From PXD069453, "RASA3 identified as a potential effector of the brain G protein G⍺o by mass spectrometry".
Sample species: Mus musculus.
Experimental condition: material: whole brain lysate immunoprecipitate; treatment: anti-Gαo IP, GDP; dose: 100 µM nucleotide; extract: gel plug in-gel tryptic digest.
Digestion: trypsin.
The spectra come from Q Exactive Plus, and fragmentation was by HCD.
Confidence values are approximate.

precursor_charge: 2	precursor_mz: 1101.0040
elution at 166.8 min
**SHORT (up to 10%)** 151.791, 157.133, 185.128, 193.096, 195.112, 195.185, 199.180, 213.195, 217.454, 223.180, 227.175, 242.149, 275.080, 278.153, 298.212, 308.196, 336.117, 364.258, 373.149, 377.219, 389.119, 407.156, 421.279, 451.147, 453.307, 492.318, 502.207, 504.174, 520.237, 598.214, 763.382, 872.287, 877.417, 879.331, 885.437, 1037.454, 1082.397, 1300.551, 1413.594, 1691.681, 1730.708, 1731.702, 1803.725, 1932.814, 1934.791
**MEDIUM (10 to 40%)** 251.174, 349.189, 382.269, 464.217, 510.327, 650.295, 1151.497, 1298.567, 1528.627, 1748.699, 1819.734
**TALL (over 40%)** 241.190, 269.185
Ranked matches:
#1 [Acetyl]-LLLAGYDDFNC[Carbamidomethyl]NIWDAMK (75%)
Fragment matches:
157.13	int LA-28
185.13	int LA
199.18	int LL-28
227.18	int LL
241.19	a2
242.15	int LAG
251.17	b2-18
269.19	b2
275.08	int NC[Carbamidomethyl]
278.15	y2
298.21	int LLA
336.12	int GYD
349.19	y3
364.26	b3-18
373.15	int WDA
382.27	b3
407.16	int AGYD
451.15	int GYDD
453.31	b4
464.22	y4
492.32	b5-18
502.21	int NC[Carbamidomethyl]NI
510.33	b5
650.30	y5
763.38	y6
877.42	y7
885.44	b8-18
1037.45	y8
1151.50	y9
1298.57	y10
1413.59	y11
1528.63	y12
1691.68	y13
1730.71	y14-18
1731.70	y14-18 iso1
1748.70	y14
1819.73	y15
1932.81	y16